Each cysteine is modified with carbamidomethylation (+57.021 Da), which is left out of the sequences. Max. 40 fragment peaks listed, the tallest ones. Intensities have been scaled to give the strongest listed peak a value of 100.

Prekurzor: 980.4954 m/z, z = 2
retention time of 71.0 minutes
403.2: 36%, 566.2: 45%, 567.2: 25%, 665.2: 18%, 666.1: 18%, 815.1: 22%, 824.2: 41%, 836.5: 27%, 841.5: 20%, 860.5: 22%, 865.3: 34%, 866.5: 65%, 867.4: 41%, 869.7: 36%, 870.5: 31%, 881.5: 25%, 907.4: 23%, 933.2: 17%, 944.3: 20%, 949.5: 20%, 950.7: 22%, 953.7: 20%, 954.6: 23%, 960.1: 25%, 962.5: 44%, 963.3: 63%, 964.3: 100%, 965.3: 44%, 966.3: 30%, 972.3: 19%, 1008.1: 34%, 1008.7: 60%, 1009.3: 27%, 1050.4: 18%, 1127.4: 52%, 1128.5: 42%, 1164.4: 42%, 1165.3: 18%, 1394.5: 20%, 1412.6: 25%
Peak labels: 403.2 [y3 +VER], 566.2 [y4 +Y], 665.2 [y5 +V], 907.4 [y7 +NQ], 964.3 [y8 +G], 1127.4 [y9 +Y], 1412.6 [y12 +GDL], 824.2 [y14++ +SF], 1394.5 [b13], 815.1 [y14-H2O++], 965.3 [y8 13C], 1128.5 [y9 13C]
ID: ISISFGDLYGNQVYVER
Confidence: 99%
Modifications: none
Chemical formula: C89H134N22O28
Calculated monoisotopic mass: 1958.9738 Da
Error: +1.3 ppm
Explained intensity: 36%
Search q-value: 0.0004

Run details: Protease for the digest: trypsin. The method of fragmentation was CID. Fragment tolerance: 0.5 m/z.